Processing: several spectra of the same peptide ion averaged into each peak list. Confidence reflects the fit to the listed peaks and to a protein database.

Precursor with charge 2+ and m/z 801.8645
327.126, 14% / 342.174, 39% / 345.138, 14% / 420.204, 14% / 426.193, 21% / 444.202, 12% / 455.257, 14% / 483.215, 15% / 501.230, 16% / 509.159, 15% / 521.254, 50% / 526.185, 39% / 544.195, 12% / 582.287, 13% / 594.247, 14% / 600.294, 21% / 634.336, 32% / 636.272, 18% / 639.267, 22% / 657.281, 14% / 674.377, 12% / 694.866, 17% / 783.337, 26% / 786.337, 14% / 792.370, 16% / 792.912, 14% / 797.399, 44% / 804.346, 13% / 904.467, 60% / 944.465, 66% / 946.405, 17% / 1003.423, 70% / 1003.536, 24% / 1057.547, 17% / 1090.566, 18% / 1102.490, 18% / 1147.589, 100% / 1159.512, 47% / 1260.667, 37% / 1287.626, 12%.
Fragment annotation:
* 327.126 = b4-H2O+
* 345.138 = b4+
* 426.193 = b5-H2O+
* 444.202 = b5+
* 483.215 = b6-H2O+
* 501.230 = b6+
* 582.287 = b7-H2O+
* 600.294 = b7+
* 636.272 = y5+
* 783.337 = y6+
* 946.405 = y7+
* 1003.423 = y8+
* 1102.490 = y9+
* 1159.512 = y10+
Peptide call: AGDTVGVGYFVDSC(cam)R (firm, 98%)
PTMs: carbamidomethylation on C14
Calculated monoisotopic mass: 1601.7144 Da
Bond coverage: 7 of 14

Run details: The analysed material came from Zea mays. MS2 fragmentation method: CID.